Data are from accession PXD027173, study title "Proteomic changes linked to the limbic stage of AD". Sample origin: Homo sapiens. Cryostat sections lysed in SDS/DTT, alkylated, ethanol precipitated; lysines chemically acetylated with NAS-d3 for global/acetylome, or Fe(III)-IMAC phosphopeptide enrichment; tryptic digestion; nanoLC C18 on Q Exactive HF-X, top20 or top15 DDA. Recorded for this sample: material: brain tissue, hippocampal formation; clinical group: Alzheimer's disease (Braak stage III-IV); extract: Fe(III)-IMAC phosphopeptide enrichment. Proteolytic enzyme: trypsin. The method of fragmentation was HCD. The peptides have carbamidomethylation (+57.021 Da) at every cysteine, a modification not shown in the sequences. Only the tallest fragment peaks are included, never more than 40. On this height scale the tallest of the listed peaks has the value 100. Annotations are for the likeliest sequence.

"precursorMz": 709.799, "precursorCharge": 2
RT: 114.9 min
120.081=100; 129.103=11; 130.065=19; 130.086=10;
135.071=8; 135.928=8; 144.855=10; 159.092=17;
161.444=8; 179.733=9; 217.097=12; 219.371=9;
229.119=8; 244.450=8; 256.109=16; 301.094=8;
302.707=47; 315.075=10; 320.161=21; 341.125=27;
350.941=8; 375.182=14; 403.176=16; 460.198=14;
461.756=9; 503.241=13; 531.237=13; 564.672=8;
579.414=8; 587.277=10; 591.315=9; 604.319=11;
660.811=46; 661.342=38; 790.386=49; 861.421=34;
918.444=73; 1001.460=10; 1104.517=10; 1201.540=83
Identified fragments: 320.16 = y3 +PGF, 604.32 = y5 +QR, 661.34 = y6 +G, 790.39 = y7 +E, 861.42 = y8 +A, 918.44 = y9 +G, 1104.52 = y10 +W, 315.08 = b2 +FS(+79.97), 587.28 = y11-H3PO4++, 217.10 = b2-H3PO4, 403.18 = b3-H3PO4, 460.20 = b4-H3PO4, 531.24 = b5-H3PO4, 1001.46 = b9-H3PO4, 660.81 = precursor-H3PO4++, 120.08 = F immonium, 159.09 = W immonium
Peptide call: FS(+79.97)WGAEGQRPGF
Chance of being right: 0.99
PTMs: phosphorylation on S2 | Formula: C62H84N17O20P | Cleavages seen: 7 of 11 | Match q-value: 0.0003 | From protein: Myelin basic protein (MBP, P02686) | Location: 248-259 | Protein's organism: Homo sapiens | Measured neutral mass: 1417.583 Da | Residues the ladder does not order: F1-S2, Q8-R9, P10-F12